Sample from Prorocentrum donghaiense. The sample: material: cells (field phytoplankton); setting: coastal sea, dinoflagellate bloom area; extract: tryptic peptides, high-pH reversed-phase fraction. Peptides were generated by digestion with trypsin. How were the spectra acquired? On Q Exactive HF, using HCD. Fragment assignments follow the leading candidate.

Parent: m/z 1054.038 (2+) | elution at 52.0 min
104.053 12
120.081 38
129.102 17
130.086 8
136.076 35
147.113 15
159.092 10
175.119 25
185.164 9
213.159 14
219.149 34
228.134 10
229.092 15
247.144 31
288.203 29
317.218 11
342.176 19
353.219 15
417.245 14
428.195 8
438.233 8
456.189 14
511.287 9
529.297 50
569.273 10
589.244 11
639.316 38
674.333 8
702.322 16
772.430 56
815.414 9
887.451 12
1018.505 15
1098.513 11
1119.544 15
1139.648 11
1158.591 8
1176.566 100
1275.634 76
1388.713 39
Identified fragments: [(175.119, "y1+ +R"), (288.203, "y2+ +I"), (417.245, "y3+ +E"), (772.430, "y7+"), (887.451, "y8+ +D"), (1018.505, "y9+ +M"), (1119.544, "y10+ +T"), (1176.566, "y11+ +G"), (1275.634, "y12+ +V"), (1388.713, "y13+ +I"), (247.144, "b2+ +FV"), (589.244, "b6-NH3+"), (702.322, "b7-NH3+"), (815.414, "b8-NH3+"), (219.149, "a2+"), (185.164, "int. IV-CO"), (213.159, "int. IV"), (228.134, "int. NI"), (229.092, "int. NGG"), (342.176, "int. NGGL"), (104.053, "imm M"), (120.081, "imm F")]
Best match: FVMNGGLIVGTMDGANIEIR (confidence 99%)
Matched intensity: 68% | Cleavages seen: 11 of 19 | Precursor neutral mass: 2106.061 Da | Order not shown by the fragments: F1-V2, M3-L7, G14-I17